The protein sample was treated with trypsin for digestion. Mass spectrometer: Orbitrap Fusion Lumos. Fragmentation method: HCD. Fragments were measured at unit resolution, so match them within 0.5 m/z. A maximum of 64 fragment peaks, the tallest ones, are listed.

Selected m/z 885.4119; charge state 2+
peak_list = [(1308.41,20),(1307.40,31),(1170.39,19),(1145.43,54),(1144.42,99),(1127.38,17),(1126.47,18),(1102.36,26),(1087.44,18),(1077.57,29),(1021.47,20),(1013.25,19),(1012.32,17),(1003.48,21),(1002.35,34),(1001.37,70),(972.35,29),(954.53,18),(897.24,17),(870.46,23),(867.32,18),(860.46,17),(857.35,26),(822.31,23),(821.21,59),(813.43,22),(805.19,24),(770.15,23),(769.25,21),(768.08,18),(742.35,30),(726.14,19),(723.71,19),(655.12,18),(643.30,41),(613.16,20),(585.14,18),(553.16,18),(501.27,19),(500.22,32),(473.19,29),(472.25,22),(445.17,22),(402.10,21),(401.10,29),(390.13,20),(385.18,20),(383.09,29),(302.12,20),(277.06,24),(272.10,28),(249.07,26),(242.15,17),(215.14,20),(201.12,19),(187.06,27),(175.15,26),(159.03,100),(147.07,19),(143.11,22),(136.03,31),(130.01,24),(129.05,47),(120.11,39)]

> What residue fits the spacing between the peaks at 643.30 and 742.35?
With a residue mass of 99.07, valine (V) matches the gap of 99.05.

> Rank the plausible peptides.
EFWYGDDDVAVANLR
How sure: almost certain

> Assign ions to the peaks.
immonium F 120.11
immonium Y 136.03
immonium W 159.03
y1 175.15
a2 249.07
b2 277.06
y3-NH3 385.18
y3 402.10
b3-H2O 445.17
y4 473.19
y6 643.30
a5 655.12
y7 742.35
a6 770.15
y14^2+ 821.21
y8 857.35
y9 972.35
y10 1087.44
y11-H2O 1126.47
y11 1144.42
y11 13C 1145.43
a10 1170.39
y12 1307.40
y12 13C 1308.41

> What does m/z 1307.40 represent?
For m/z 1307.40, the assignment is y12: the last 12 residues (YGDDDVAVANLR), charge 1+.

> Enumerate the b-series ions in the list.
b2.